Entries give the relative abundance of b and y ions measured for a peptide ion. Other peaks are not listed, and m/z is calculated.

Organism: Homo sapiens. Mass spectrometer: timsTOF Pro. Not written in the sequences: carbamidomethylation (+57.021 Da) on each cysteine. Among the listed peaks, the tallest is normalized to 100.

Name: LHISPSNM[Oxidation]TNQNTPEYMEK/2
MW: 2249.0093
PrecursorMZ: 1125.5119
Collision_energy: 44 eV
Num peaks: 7
251.150 46 b2
364.234 42 b3
407.196 42 y3
451.266 100 b4
635.351 42 b6
749.394 16 b7
796.355 19 y6

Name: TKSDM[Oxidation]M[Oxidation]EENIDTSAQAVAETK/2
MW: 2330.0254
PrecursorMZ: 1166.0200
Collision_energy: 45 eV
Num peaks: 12
248.160 100 y2
377.203 66 y3
432.209 40 b4
448.240 88 y4
547.309 52 y5
618.346 51 y6
746.404 51 y7
984.365 15 b8
1005.521 25 y10
1211.492 45 b10
1233.632 33 y12
1326.519 27 b11

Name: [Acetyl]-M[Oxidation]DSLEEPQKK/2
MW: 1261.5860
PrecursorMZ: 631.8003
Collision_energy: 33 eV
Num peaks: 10
305.080 44 b2
392.112 49 b3
500.319 100 y4
505.196 62 b4
629.362 24 y5
634.239 49 b5
758.404 27 y6
871.488 39 y7
958.520 20 y8
1073.547 38 y9

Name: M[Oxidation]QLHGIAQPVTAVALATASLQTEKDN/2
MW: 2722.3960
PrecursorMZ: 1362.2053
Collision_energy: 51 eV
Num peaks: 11
389.185 20 b3
505.225 29 y4
526.244 16 b4
583.266 46 b5
696.350 45 b6
767.387 16 b7
895.445 17 b8
1005.485 15 y9
1177.570 7 y11
1361.691 20 y13
1362.720 100 b13

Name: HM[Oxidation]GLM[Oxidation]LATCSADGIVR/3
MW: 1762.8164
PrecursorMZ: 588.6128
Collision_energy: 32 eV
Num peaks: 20
274.187 9 y2
285.102 32 b2
301.625 44 b5(2+)
342.123 27 b3
358.167 36 b6(2+)
444.209 48 b8(2+)
444.293 80 y4
455.207 44 b4
525.256 24 y10(2+)
559.320 62 y5
602.242 86 b5
603.259 25 b11(2+)
630.357 77 y6
715.327 88 b6
717.389 100 y7
786.364 38 b7
877.420 53 y8
978.467 34 y9
1047.442 8 b9
1049.504 6 y10

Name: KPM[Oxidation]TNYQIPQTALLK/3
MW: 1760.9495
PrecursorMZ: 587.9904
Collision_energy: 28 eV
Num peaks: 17
226.155 33 b2
260.197 8 y2
376.176 17 b6(2+)
385.742 56 y7(2+)
440.205 22 b7(2+)
442.284 16 y8(2+)
444.318 10 y4
474.238 23 b4
545.273 21 b9(2+)
545.366 18 y5
588.281 43 b5
673.424 15 y6
751.344 60 b6
770.477 100 y7
879.403 26 b7
883.561 3 y8
992.487 22 b8

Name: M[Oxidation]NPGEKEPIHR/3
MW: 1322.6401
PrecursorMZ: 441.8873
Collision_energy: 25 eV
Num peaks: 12
261.661 67 y4(2+)
262.086 19 b2
312.178 33 y2
425.262 35 y3
483.262 62 y8(2+)
522.315 100 y4
531.788 48 y9(2+)
651.357 75 y5
779.452 8 y6
802.340 25 b7
908.495 24 y7
965.516 42 y8

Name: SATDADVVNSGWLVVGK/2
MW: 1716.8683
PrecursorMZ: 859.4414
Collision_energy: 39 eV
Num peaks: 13
303.203 100 y3
375.151 11 b4
446.188 21 b5
515.355 28 y5
561.215 48 b6
660.284 27 b7
758.456 8 y7
759.352 65 b8
845.488 33 y8
959.531 9 y9
1017.448 34 b11
1058.599 46 y10
1157.668 40 y11

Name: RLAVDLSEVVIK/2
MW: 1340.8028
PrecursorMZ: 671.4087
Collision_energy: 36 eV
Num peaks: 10
260.197 76 y2
359.265 83 y3
440.298 100 b4
458.334 67 y4
555.325 95 b5
668.409 52 b6
884.484 88 b8
902.519 74 y8
983.552 53 b9
1082.620 43 b10

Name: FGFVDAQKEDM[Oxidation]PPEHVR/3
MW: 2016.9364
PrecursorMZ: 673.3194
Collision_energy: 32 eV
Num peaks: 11
352.166 40 b3
411.246 35 y3
637.342 58 y5
691.330 100 y11(2+)
734.394 76 y6
765.357 20 b7
784.362 53 y13(2+)
833.896 29 y14(2+)
881.430 34 y7
935.941 48 y16(2+)
1125.499 35 y9

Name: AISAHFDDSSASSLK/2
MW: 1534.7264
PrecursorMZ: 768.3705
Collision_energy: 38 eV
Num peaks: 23
260.197 31 y2
272.160 58 b3
347.229 42 y3
434.261 73 y4
480.257 81 b5
505.298 60 y5
592.330 35 y6
627.325 100 b6
679.362 52 y7
742.352 75 b7
794.389 36 y8
857.379 16 b8
909.416 51 y9
944.411 36 b9
1031.443 6 b10
1056.484 57 y10
1102.480 7 b11
1193.543 53 y11
1264.580 22 y12
1276.544 6 b13
1351.612 38 y13
1389.628 32 b14
1464.697 8 y14

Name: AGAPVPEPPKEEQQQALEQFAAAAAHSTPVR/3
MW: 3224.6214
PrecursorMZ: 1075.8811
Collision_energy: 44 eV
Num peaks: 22
396.224 26 b5
472.288 49 y4
559.320 23 y5
696.379 12 y6
767.416 11 y7
838.453 27 y8
885.955 53 b17(2+)
909.490 63 y9
944.520 12 b10
950.476 25 b18(2+)
980.527 44 y10
1012.519 100 y19(2+)
1014.505 45 b19(2+)
1077.040 75 y20(2+)
1088.039 93 b20(2+)
1123.558 26 b21(2+)
1194.595 53 b23(2+)
1198.633 38 y12
1302.662 63 y24(2+)
1326.691 35 y13
1415.710 42 y26(2+)
1568.818 12 y15

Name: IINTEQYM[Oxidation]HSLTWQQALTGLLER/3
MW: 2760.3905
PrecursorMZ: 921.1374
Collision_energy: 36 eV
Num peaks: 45
227.175 12 b2
304.162 30 y2
341.218 25 b3
417.246 31 y3
442.266 39 b4
500.793 47 y9(2+)
530.330 20 y4
564.822 33 y10(2+)
571.309 19 b5
573.766 20 b9(2+)
587.351 100 y5
617.282 48 b10(2+)
657.862 46 y11(2+)
673.824 32 b11(2+)
688.399 98 y6
699.367 9 b6
708.386 16 y12(2+)
724.348 22 b12(2+)
801.483 45 y7
817.388 43 b13(2+)
862.430 18 b7
872.520 70 y8
881.417 27 b14(2+)
945.446 13 b15(2+)
980.965 25 b16(2+)
1000.579 40 y9
1009.466 33 b8
1032.023 5 y17(2+)
1037.507 29 b17(2+)
1088.031 18 b18(2+)
1096.052 14 y18(2+)
1116.541 23 b19(2+)
1128.637 23 y10
1146.525 5 b9
1160.573 12 y19(2+)
1173.083 5 b20(2+)
1211.097 22 y20(2+)
1233.557 19 b10
1268.118 22 y21(2+)
1294.147 15 b22(2+)
1314.716 9 y11
1324.661 24 y22(2+)
1346.641 9 b11
1415.764 4 y12
1447.689 4 b12